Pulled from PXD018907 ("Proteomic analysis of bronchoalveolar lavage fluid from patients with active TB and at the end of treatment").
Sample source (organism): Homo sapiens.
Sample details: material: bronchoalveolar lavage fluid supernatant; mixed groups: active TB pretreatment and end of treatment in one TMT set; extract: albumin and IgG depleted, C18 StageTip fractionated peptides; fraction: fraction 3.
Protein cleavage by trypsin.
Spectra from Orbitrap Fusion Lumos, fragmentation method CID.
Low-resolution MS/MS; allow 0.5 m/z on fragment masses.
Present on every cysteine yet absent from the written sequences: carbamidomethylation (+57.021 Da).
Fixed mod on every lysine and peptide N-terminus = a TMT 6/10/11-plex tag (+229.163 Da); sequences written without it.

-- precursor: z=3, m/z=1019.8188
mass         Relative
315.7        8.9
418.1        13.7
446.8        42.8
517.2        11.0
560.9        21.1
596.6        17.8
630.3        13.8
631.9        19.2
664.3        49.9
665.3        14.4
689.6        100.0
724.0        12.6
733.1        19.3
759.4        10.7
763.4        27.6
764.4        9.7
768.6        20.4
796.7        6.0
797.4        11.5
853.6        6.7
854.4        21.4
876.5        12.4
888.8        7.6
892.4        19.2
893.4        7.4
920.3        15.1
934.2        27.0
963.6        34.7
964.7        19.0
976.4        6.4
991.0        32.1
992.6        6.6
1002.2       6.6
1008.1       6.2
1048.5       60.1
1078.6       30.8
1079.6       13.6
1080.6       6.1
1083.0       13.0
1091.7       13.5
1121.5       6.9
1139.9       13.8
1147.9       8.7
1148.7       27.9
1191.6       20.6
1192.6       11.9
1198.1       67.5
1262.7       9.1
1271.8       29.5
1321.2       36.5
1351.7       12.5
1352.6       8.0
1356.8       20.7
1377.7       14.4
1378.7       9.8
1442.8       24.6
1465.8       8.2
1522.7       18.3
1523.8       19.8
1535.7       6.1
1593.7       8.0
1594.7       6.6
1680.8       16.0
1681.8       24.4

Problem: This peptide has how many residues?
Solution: Residues: 26.

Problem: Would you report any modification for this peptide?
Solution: No, there is none to report.

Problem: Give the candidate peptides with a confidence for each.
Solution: REDFDVEAADSAGNCLDSLVFVAGDR
Conf.: 99%

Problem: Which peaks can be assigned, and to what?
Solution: b3(2+) (315.7) | y4 (418.1) | b5(2+) (446.8) | y5 (517.2) | b7(2+) (560.9) | y11(2+) or b8(2+) (596.6) | b3 (630.3) | b9(2+) (631.9) | y6 (664.3) | y6 M+1 (665.3) | b10(2+) (689.6) | b11(2+) (733.1) | b4-H2O or b12-H2O(2+) (759.4) | y7 (763.4) | y7 M+1 (764.4) | b12(2+) (768.6) | b13(2+) (796.7) | b14(2+) (854.4) | y8 (876.5) | b5 (892.4) | b5 M+1 (893.4) | y18(2+) or b15(2+) (934.2) | y9 (963.6) | y9 M+1 (964.7) | b17(2+) (1048.5) | y10 (1078.6) | y10 M+1 (1079.6) | b18(2+) (1091.7) | b19(2+) (1147.9) | y11 (1191.6) | y11 M+1 (1192.6) | y12 (1351.7) | y12 M+1 (1352.6) | b10 (1377.7) | b10 M+1 (1378.7) | y13 (1465.8) | y14 (1522.7) | y14 M+1 (1523.8) | b12 (1535.7) | y15 (1593.7) | y15 M+1 (1594.7) | y16 (1680.8)

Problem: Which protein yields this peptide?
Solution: Complement C1s subcomponent (C1S, P09871), residues 220 to 245.

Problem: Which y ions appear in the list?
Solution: y4, y5, y6, y7, y8, y9, y10, y11, y12, y13, y14, y15 and y16.